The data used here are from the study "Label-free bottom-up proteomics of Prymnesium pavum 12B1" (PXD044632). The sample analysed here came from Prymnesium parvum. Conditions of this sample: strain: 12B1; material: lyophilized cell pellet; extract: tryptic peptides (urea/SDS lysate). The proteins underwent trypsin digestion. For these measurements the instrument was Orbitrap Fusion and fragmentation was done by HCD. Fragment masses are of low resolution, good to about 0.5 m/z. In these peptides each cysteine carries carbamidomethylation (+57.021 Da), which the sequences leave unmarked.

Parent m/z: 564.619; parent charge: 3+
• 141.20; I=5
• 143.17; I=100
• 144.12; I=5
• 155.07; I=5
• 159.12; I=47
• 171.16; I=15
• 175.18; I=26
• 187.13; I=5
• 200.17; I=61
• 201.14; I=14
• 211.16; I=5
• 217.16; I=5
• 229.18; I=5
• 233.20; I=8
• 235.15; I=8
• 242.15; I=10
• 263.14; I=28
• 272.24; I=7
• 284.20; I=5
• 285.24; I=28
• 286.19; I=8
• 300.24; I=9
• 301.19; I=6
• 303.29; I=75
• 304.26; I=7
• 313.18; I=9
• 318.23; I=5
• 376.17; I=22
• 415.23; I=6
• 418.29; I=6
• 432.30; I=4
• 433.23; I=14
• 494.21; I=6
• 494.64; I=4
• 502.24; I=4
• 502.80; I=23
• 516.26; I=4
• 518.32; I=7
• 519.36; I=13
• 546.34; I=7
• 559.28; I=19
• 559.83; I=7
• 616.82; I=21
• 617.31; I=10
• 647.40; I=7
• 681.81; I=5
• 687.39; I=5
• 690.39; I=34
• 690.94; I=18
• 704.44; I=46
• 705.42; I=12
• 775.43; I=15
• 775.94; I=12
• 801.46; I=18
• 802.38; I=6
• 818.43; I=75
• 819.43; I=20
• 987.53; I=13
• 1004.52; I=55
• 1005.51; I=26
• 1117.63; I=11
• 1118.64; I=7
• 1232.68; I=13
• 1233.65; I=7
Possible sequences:
- AAGLFDLWNGQTDKR	99%
Calculated mass: 1690.8427 Da | Share of listed intensity explained: 72% | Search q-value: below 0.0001 | From protein: Light harvesting protein (AB1Y20_008348, A0AB34IR02) | Position in protein: 170-184 | Observed mass: 1690.835 Da | Residues whose order the peaks leave open: none
Peak annotations: y1 at 175.18, y2 at 303.29, y3 at 418.29, y4 at 519.36, y5 at 647.40, y6 at 704.44, y7 at 818.43, y8 at 1004.52, y8++ at 502.80, y9 at 1117.63, y10 at 1232.68, y10++ at 616.82, y11++ at 690.39, y13++ at 775.43, b2 at 143.17, b3 at 200.17, b4 at 313.18, y6-NH3 at 687.39, y7-NH3 at 801.46, y8-NH3 at 987.53, a5 at 432.30, y2-H2O or a4 at 285.24, imm. W at 159.12, y6 iso1 at 705.42, y7-NH3 iso1 at 802.38, y7 iso1 at 819.43, y8 iso1 at 1005.51, y9 iso1 at 1118.64, y10 iso1 at 1233.65